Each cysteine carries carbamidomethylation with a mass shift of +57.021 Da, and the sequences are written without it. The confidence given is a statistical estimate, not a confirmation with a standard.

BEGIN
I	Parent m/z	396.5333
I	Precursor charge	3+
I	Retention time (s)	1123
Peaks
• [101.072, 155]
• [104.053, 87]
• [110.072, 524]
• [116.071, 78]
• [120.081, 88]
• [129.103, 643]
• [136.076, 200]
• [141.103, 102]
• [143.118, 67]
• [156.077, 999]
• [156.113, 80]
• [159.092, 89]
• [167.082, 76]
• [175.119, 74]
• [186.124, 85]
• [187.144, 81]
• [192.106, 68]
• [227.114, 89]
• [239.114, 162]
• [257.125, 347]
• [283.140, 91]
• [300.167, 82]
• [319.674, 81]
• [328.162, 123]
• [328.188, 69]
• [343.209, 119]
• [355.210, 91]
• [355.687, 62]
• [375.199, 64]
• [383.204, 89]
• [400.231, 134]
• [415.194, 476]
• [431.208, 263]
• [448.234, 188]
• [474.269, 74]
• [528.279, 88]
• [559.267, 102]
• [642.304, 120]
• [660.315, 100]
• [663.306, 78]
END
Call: KGGGMQTISATH
Chance of being right: 0.99
Not ruled out: -
Modifications: none
Elemental formula: C48H82N16O17S
Calculated mass: 1186.5765 Da
Matched intensity: 58%
Measured neutral mass: 1186.578 Da
Peak annotations: 156.077 [y1]; 257.125 [y2]; 328.162 [y3]; 415.194 [y4]; 528.279 [y5]; 186.124 [b2]; 300.167 [b4]; 431.208 [b5]; 559.267 [b6]; 660.315 [b7]; 239.114 [y2-H2O]; 283.140 [b4-NH3]; 642.304 [b7-H2O]; 101.072 [Imm-Q]; 104.053 [Imm-M]; 110.072 [Imm-H]

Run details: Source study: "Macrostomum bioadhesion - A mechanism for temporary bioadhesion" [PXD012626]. The analysed material came from Macrostomum lignano. Conditions of this sample: strain: DV1; material: tail tissue; extract: deglycosylated. The digesting enzyme was Lys-N. Instrument used: Q Exactive. Fragmentation used: HCD.